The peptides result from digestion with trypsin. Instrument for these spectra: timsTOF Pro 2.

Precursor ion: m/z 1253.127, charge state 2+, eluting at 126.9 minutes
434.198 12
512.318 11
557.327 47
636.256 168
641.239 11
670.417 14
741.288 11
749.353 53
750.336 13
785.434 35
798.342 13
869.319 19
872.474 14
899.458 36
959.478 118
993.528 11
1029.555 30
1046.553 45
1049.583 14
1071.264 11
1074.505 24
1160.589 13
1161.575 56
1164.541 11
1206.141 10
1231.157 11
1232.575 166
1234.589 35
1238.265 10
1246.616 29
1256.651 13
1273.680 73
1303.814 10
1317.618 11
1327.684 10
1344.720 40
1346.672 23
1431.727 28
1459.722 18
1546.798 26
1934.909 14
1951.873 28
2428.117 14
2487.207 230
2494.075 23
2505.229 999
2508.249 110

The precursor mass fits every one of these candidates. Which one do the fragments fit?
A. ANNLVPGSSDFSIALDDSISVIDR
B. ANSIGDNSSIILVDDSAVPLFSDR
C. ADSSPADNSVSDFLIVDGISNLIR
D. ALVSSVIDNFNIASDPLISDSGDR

D, namely ALVSSVIDNFNIASDPLISDSGDR. Matched b and y fragment ions: 1 for A, 2 for B, 0 for C and 16 for D.

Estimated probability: 0.99
Peak annotations:
| m/z | ion |
|---|---|
| 434.20 | y4 |
| 557.33 | b6 |
| 636.26 | y6 |
| 670.42 | b7 |
| 749.35 | y7 |
| 785.43 | b8 |
| 959.48 | y9 |
| 1046.55 | b10 |
| 1074.51 | y10 |
| 1160.59 | b11 |
| 1232.58 | y12 |
| 1256.65 | b12-NH3 |
| 1273.68 | b12 |
| 1327.68 | b13-NH3 |
| 1344.72 | b13 |
| 1431.73 | b14 |
| 1459.72 | y14 |
| 1546.80 | b15 |
| 2505.23 | precursor |